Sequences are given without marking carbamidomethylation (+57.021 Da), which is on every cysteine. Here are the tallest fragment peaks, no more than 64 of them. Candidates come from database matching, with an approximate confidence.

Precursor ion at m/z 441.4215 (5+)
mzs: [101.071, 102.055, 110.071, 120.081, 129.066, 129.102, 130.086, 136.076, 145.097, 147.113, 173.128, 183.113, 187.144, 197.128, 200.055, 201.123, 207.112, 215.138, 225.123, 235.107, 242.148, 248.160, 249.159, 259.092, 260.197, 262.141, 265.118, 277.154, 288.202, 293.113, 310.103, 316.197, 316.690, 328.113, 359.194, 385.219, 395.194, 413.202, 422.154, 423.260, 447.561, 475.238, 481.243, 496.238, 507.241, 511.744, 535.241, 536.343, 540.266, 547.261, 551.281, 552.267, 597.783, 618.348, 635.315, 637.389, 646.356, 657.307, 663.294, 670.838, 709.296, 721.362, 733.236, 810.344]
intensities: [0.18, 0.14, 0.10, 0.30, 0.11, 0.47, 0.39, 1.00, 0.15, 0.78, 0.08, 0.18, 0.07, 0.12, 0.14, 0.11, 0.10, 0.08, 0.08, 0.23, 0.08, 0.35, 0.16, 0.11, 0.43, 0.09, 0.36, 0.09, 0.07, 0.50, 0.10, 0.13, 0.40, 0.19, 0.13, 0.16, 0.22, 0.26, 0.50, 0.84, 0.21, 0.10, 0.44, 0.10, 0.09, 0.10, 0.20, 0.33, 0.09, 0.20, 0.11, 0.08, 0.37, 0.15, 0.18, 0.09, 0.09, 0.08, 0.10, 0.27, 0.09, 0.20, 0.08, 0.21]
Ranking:
1. YEELQVTAGRHGDDLRN(+0.98)TK, firm, 99%
Calculated monoisotopic mass: 2202.0665 Da; Precursor error: +2.1 ppm
Peak assignments: 101.071 imm. Q, 102.055 imm. E, 110.071 imm. H, 129.066 internal AG, 129.102 y1-H2O, 130.086 y1-NH3, 136.076 imm. Y, 147.113 y1, 173.128 internal VT-CO, 183.113 internal VT-H2O, 201.123 internal VT, 242.148 internal LQ, 248.160 y2, 259.092 internal EE, 265.118 a2, 293.113 b2, 316.690 y5²⁺, 385.219 internal DLR, 422.154 b3, 447.561 y12³⁺, 481.243 y13³⁺, 535.241 b4, 635.315 y11²⁺, 663.294 b5, 670.838 y12²⁺, 721.362 y13²⁺

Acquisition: Species: Homo sapiens. Experimental condition: method: Q Exactive, LC-MS/MS. Proteolysis was carried out with trypsin. Which fragmentation method? HCD.